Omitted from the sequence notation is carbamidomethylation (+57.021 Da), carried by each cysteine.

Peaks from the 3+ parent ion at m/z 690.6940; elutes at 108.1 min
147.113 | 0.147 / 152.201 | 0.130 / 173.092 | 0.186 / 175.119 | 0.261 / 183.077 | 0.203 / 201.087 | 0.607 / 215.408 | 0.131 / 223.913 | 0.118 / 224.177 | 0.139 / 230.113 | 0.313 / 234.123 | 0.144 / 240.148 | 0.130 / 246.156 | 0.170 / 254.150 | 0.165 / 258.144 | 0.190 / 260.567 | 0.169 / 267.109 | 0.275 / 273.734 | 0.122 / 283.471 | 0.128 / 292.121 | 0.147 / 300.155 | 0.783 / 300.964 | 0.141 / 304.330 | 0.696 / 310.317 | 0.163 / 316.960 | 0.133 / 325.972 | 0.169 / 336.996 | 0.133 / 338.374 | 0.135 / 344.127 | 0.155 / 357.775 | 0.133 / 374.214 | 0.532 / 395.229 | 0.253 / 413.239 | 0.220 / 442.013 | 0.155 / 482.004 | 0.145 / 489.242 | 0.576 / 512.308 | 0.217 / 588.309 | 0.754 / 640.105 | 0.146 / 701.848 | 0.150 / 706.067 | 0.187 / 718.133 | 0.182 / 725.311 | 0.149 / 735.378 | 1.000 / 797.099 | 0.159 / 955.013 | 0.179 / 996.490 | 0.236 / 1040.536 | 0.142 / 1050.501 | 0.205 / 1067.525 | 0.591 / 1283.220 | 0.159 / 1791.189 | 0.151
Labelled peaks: 175.119: y1 | 246.156: y2 | 374.214: y3 | 489.242: y4 | 588.309: y5 | 735.378: y6 | 996.490: y8 | 1067.525: y9 | 201.087: b2 | 300.155: b3 | 413.239: b4 | 512.308: b5 | 1050.501: y9-NH3 | 183.077: b2-H2O | 395.229: b4-H2O | 173.092: a2 | 230.113: internal-TQ
Best hit: EAVLVTQYVANFFVDQAR, probability 99%
Formula: C95H144N24O28
Precursor error: +1.0 ppm
Explained intensity: 55%
Bonds covered: 12 of 17
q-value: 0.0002
Neutral mass: 2069.060 Da

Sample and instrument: The protein sample was treated with trypsin for digestion. Note that the instrument was Q Exactive.